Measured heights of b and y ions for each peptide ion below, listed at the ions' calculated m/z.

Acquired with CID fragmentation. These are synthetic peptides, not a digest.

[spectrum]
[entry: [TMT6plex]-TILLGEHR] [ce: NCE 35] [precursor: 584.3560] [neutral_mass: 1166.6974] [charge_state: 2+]
m/z & 相対強度 & 帰属 \\
175.119 & 120 & y1 \\
312.178 & 669 & y2 \\
331.218 & 110 & b1 \\
362.709 & 10 & y6 2+ \\
419.251 & 20 & y7 2+ \\
441.220 & 30 & y3 \\
444.302 & 110 & b2 \\
497.300 & 110 & b7 2+ \\
498.242 & 110 & y4 \\
557.386 & 250 & b3 \\
611.326 & 80 & y5 \\
670.470 & 170 & b4 \\
724.410 & 140 & y6 \\
727.492 & 100 & b5 \\
837.494 & 140 & y7 \\
856.534 & 999 & b6 \\
993.593 & 230 & b7 \\

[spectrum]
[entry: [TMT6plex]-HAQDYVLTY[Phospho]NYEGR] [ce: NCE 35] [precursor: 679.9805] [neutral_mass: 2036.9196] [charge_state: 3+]
m/z & 相対強度 & 帰属 \\
232.140 & 70 & y2 \\
283.666 & 40 & b3 2+ \\
341.180 & 280 & b4 2+ \\
361.183 & 70 & y3 \\
367.229 & 40 & b1 \\
422.711 & 789 & b5 2+ \\
438.266 & 50 & b2 \\
441.163 & 10 & y6 2+ \\
472.245 & 999 & b6 2+ \\
491.687 & 280 & y7 2+ \\
524.246 & 90 & y4 \\
528.787 & 300 & b7 2+ \\
548.229 & 859 & y8 2+ \\
566.325 & 50 & b3 \\
579.311 & 200 & b8 2+ \\
597.763 & 120 & y9 2+ \\
638.289 & 220 & y5 \\
681.352 & 20 & b4 \\
700.826 & 60 & b9 2+ \\
757.848 & 80 & b10 2+ \\
800.838 & 20 & y12 2+ \\
836.356 & 20 & y13 2+ \\
839.379 & 140 & b11 2+ \\
844.415 & 220 & b5 \\
881.319 & 400 & y6 \\
903.901 & 340 & b12 2+ \\
932.411 & 80 & b13 2+ \\
943.484 & 719 & b6 \\
982.367 & 549 & y7 \\
1056.568 & 130 & b7 \\
1095.451 & 390 & y8 \\
1194.519 & 40 & y9 \\

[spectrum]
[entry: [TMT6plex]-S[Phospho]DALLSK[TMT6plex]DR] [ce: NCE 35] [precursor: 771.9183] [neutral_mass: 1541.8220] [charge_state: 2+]
m/z & 相対強度 & 帰属 \\
290.146 & 60 & y2 \\
397.169 & 100 & b1 \\
480.806 & 70 & y6 2+ \\
512.195 & 539 & b2 \\
516.324 & 470 & y7 2+ \\
573.838 & 200 & y8 2+ \\
583.233 & 190 & b3 \\
627.349 & 30 & b7 2+ \\
647.404 & 140 & y3 \\
684.862 & 60 & b8 2+ \\
696.317 & 250 & b4 \\
734.436 & 220 & y4 \\
809.401 & 120 & b5 \\
847.520 & 230 & y5 \\
960.604 & 50 & y6 \\
1031.641 & 999 & y7 \\
1146.668 & 140 & y8 \\
1253.691 & 80 & b7 \\
1368.718 & 579 & b8 \\

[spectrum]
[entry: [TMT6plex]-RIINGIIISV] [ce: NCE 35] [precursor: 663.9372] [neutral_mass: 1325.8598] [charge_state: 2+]
m/z & 相対強度 & 帰属 \\
205.118 & 30 & y2 \\
318.202 & 20 & y3 \\
386.271 & 10 & b1 \\
392.256 & 60 & b5 2+ \\
431.286 & 10 & y4 \\
448.798 & 240 & b6 2+ \\
499.355 & 150 & b2 \\
505.340 & 999 & b7 2+ \\
561.882 & 959 & b8 2+ \\
605.398 & 769 & b9 2+ \\
612.439 & 30 & b3 \\
726.482 & 20 & b4 \\
783.504 & 20 & b5 \\
896.588 & 170 & b6 \\
1009.672 & 310 & b7 \\
1122.756 & 100 & b8 \\